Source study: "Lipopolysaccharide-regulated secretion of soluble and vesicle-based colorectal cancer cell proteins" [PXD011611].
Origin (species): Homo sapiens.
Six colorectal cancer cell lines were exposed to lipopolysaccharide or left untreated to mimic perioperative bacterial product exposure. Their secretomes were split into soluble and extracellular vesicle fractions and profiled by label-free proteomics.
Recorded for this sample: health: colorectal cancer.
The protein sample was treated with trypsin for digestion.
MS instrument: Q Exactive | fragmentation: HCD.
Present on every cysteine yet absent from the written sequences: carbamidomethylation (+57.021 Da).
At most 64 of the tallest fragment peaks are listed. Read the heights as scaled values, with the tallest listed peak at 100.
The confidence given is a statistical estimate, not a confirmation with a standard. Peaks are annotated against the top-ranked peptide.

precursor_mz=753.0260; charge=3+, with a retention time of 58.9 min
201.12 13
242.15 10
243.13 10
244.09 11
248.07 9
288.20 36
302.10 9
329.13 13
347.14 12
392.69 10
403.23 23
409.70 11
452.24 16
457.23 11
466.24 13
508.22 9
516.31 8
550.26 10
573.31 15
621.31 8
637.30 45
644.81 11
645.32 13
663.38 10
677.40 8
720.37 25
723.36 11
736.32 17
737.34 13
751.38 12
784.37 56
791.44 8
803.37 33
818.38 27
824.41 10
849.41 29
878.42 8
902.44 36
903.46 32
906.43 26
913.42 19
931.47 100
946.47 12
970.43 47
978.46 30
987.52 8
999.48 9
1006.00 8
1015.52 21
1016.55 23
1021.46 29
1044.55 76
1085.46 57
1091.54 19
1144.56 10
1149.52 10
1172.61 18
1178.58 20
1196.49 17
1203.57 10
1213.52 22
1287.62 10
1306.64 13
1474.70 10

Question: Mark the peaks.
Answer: 288.20 [y2] | 403.23 [y3] | 550.26 [y4] | 637.30 [y5] | 784.37 [y6] | 392.69 [y6^2] | 970.43 [y8] | 1085.46 [y9] | 1213.52 [y10] | 248.07 [b2] | 347.14 [b3] | 818.38 [b7] | 409.70 [b7^2] | 931.47 [b8] | 466.24 [b8^2] | 1044.55 [b9] | 1172.61 [b10] | 720.37 [y6-CH4SO] | 849.41 [y7-CH4SO] | 906.43 [y8-CH4SO] | 1021.46 [y9-CH4SO] | 1149.52 [y10-CH4SO] | 1196.49 [y10-NH3] | 329.13 [b3-H2O] | 457.23 [b8-H2O^2] | 201.12 [int. SL] | 242.15 [int. LQ] | 244.09 [int. QD] | 302.10 [int. DGE]

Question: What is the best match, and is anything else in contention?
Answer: CSVIRDSLLQDGEFSM[Oxidation]DLR
Probability: 99%

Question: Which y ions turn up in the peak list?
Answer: y2, y3, y4, y5, y6, y8, y9 and y10.

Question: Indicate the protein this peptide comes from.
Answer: Profilin-1 (PFN1, P07737), residues 71 to 89.

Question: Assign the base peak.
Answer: The signal at m/z 931.47 is annotated b8: the first 8 residues (CSVIRDSL), charge 1+.

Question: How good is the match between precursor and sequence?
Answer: The error is +2.1 ppm relative to the theoretical m/z of 753.0244.